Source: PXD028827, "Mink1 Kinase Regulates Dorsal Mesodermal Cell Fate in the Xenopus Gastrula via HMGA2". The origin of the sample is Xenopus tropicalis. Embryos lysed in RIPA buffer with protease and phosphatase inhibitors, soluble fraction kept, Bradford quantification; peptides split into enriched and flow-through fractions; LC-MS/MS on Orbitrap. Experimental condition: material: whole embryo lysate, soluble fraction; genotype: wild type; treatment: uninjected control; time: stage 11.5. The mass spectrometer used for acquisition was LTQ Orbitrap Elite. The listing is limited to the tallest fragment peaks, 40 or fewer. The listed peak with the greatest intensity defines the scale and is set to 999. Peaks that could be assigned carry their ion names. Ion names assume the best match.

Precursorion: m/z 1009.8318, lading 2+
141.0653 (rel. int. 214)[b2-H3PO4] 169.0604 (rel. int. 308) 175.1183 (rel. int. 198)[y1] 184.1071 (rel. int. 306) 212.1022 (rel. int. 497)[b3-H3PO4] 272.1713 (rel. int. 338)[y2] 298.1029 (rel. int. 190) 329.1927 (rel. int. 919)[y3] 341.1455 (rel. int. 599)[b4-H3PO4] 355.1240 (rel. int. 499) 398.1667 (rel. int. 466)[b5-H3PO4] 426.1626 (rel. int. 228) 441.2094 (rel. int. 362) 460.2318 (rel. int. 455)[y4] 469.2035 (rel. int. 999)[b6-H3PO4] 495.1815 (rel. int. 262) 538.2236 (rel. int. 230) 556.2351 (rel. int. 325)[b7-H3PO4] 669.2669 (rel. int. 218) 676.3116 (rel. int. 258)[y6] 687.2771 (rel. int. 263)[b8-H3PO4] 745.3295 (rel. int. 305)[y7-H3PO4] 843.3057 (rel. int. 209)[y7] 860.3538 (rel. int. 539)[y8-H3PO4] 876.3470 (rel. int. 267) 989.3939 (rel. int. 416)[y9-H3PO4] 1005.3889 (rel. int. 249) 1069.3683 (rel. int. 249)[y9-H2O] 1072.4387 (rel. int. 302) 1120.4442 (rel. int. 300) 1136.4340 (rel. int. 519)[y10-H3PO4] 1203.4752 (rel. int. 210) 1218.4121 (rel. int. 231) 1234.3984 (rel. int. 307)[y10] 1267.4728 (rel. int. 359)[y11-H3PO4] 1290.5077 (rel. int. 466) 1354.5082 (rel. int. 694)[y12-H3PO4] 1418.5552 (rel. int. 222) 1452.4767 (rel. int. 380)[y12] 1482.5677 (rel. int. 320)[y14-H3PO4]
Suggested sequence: AS(ph)AEGASMM(ox)EDS(ph)SEMGPR (prob. 90%)
Elemental formula: C70H117N21O38P2S3
Precursor error: -0.8 ppm
Intensity explained: 67%
Measured neutral mass: 2017.649 Da
Order not fixed by the main ion series: A1-A6, S7-M8, M9-D11, S13-E14